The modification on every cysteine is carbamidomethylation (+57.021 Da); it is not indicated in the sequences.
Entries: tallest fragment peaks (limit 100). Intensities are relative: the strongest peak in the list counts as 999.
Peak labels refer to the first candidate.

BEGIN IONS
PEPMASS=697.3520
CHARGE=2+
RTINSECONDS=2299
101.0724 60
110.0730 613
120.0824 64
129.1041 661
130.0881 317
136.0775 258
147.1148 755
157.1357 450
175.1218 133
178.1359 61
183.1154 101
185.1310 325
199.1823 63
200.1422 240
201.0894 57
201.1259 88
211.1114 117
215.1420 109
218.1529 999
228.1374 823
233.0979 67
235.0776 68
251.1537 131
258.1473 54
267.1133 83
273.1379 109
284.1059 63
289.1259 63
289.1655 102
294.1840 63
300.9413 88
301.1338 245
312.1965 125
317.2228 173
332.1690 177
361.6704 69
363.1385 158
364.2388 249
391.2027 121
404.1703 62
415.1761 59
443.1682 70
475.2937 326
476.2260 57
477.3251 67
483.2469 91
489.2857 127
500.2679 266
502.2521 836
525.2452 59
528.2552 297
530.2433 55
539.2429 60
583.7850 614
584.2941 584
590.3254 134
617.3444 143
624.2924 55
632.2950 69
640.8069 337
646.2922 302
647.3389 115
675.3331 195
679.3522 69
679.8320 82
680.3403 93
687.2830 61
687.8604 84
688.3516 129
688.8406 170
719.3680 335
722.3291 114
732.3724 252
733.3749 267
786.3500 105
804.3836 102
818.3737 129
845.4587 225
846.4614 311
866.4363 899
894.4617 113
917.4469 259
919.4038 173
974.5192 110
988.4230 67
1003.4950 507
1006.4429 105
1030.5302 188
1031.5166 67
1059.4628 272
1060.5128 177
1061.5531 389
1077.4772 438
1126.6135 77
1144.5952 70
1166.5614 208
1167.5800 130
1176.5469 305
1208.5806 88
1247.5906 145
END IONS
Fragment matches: imm H (110.0730), imm F (120.0824), y(1)-18 (129.1041), y(1)-17 (130.0881), imm Y (136.0775), y(1) (147.1148), a(2) (200.1422), y(2)-17 (201.1259), b(2)-17 (211.1114), y(2) (218.1529), b(2) (228.1374), int(SAV) (258.1473), int(YH-28) (273.1379), int(YH) (301.1338), y(3) (317.2228), b(3) (391.2027), int(NYH) (415.1761), y(5) (475.2937), y(9)^2 (502.2521), b(9)^2 (539.2429), y(10)^2 (583.7850), y(6) (590.3254), b(11)^2 (624.2924), y(11)-17^2 (632.2950), y(11)^2 (640.8069), a(5) (647.3389), b(5) (675.3331), p-17^2 (688.8406), y(7) (719.3680), b(6) (804.3836), y(8) (866.4363), b(7) (919.4038), b(8)-18 (988.4230), y(9) (1003.4950), b(8) (1006.4429), b(9)-18 (1059.4628), b(9) (1077.4772), y(10) (1166.5614), b(10) (1176.5469), b(11) (1247.5906)
Potential peptides:
1. LNYHFEDSAVAK | 99%
Elemental formula: C63H92N16O20
Calculated mass: 1392.6674 Da
Precursor mass error: +15.8 ppm
Source protein: Phage protein (RAK27_12045, A0AAW9K823)
Position in protein: 27-38
Organism: Carnobacterium maltaromaticum
Neutral mass: 1392.689 Da

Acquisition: Sample details: material: bacterial cells; medium: meat simulation medium; time: exponential growth phase. Proteins were subjected to digestion with trypsin. The measurements used Q Exactive HF-X as the mass spectrometer and HCD for fragmentation.